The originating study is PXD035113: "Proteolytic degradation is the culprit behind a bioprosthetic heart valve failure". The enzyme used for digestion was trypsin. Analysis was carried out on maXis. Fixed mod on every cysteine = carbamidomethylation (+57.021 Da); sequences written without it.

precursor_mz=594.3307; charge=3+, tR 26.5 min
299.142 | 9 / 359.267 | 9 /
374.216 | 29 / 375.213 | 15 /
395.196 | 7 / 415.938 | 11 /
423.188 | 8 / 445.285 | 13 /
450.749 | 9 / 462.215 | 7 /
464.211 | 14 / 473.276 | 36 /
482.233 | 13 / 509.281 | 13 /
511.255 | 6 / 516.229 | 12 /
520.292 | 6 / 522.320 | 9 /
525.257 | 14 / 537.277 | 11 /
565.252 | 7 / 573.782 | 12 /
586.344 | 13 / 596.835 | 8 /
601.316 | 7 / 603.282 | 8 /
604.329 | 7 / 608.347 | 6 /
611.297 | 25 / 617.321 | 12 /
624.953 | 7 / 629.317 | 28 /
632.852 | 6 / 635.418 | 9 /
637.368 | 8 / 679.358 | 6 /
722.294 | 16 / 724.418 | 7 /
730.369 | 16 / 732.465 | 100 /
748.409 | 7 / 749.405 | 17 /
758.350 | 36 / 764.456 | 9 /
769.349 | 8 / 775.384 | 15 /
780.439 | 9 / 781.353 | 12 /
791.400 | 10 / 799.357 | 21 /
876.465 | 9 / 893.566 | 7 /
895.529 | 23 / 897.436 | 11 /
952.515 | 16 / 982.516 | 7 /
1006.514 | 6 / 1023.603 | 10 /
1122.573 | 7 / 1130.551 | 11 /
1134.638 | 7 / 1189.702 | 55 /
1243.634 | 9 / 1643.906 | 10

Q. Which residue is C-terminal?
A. Lysine [K].

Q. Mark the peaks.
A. y(3) +VLK = 359.267 | y(4) +Y = 522.320 | y(5) +L = 635.418 | y(6) +P = 732.465 | y(7) +Y = 895.529 | y(14) = 1643.906 | b(4) = 395.196 | b(5) +S = 482.233 | b(7) +FE = 758.350 | b(9)^2 +KY = 525.257 | b(10)^2 +P = 573.782 | y(9)-H2O = 1134.638 | b(6)-H2O = 611.297 | int. PLYV = 473.276

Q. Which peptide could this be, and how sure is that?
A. HIGSSFEKYPLYVLK
Reliability: probable, 90%

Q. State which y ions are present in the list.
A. y3, y4, y5, y6, y7 and y14.